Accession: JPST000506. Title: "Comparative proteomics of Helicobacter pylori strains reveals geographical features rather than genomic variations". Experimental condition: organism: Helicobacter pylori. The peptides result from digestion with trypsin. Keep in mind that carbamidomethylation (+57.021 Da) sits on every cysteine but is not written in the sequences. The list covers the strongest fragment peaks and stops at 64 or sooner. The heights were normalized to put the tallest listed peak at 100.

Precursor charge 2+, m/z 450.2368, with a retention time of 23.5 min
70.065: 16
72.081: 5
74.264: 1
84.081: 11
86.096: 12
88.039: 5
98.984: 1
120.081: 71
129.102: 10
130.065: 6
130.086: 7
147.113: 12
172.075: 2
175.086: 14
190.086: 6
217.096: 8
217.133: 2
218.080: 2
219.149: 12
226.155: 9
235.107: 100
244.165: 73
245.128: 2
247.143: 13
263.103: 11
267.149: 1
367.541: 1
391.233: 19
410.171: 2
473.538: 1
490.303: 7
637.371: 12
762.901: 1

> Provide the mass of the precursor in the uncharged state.
898.459 Da, the result of (m/z minus 1.00728) times 2.

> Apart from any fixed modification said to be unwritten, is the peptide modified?
Modifications to report: none.

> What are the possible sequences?
DFFVFPK (prob. 0.99)

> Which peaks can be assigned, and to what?
imm. P 70.065, imm. V 72.081, imm. K-NH3 84.081, a1 88.039, imm. F 120.081, y1-H2O 129.102, y1-NH3 130.086, y1 147.113, internal FP-CO 217.133, internal FV-CO 219.149, y2-H2O 226.155, a2 235.107, y2 244.165, internal FP 245.128, internal FV 247.143, b2 263.103, y3 391.233, b3 410.171, y4 490.303, y5 637.371